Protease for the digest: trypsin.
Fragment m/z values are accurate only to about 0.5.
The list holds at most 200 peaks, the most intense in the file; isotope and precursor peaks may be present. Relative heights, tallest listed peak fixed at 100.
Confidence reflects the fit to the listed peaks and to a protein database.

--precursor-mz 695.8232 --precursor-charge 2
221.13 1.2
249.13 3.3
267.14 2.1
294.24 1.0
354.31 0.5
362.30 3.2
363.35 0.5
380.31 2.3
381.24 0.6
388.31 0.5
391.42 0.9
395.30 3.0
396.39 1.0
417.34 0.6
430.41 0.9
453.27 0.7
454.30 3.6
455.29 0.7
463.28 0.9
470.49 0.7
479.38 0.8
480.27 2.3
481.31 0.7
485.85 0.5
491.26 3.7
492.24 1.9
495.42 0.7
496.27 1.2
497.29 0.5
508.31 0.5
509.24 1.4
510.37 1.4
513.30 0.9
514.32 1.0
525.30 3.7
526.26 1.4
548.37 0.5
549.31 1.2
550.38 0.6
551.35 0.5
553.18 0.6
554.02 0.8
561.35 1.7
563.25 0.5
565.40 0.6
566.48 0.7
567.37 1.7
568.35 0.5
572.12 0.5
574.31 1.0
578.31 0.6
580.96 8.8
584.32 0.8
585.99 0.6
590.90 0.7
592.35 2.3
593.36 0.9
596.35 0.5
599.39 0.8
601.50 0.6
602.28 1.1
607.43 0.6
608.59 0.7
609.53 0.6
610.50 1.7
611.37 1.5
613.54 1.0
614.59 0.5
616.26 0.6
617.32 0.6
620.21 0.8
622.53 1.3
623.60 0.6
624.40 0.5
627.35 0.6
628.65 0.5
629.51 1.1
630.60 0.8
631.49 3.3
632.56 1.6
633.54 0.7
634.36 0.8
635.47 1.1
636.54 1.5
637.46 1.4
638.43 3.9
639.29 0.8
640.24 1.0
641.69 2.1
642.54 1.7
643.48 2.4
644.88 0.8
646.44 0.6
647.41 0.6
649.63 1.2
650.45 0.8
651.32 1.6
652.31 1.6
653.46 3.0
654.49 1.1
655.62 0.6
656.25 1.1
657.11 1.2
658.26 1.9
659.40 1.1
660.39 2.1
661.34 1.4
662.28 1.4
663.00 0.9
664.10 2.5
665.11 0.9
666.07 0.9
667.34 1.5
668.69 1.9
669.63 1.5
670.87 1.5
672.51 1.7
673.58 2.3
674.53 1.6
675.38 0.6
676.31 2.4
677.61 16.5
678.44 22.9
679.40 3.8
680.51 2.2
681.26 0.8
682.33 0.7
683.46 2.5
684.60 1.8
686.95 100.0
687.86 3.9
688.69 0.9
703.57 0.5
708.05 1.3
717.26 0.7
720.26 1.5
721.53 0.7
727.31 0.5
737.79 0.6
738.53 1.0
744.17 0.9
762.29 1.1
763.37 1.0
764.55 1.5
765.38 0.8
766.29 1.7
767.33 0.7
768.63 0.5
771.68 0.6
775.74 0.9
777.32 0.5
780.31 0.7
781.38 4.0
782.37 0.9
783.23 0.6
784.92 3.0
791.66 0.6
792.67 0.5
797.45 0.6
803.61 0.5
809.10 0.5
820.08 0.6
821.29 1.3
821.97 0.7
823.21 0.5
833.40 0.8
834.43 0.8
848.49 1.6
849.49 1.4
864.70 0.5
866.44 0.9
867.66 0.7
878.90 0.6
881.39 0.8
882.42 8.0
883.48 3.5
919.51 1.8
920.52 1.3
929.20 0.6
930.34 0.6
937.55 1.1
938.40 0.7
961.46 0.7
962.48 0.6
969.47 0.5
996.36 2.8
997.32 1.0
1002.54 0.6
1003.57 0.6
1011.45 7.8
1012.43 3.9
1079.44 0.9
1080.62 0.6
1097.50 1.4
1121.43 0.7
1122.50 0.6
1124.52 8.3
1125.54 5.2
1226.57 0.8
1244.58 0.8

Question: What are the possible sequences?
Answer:
* EHLETQQAC(+57.02)FK (0.99)

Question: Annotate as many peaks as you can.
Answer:
b2-H2O+ 249.13
b2+ 267.14
b3-H2O+ 362.30
b3-H2O+ M+1 363.35
b3+ 380.31
b3+ M+1 381.24
y3+ 454.30
y3+ M+1 455.29
b4-H2O+ 491.26
y4+ 525.30
y4+ M+1 526.26
b5-H2O+ 592.35
b5-H2O+ M+1 593.36
y10++ 631.49
y5+ 653.46
y5+ M+1 654.49
precursor-H2O++ 686.95
y6+ 781.38
y6+ M+1 782.37
y7+ 882.42
y7+ M+1 883.48
y8+ 1011.45
y8+ M+1 1012.43
y9+ 1124.52
y9+ M+1 1125.54

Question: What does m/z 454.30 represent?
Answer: The signal at m/z 454.30 is annotated y3+: the last 3 residues (CFK), charge 1+.

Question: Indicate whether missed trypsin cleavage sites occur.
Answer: Missed sites: 0.

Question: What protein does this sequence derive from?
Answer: CYRIA/CYRIB Rac1 binding domain-containing protein (A0A8W8L7E3), residues 179 to 189 (other genes whose proteins hold it: 2).

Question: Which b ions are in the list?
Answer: b2 and b3.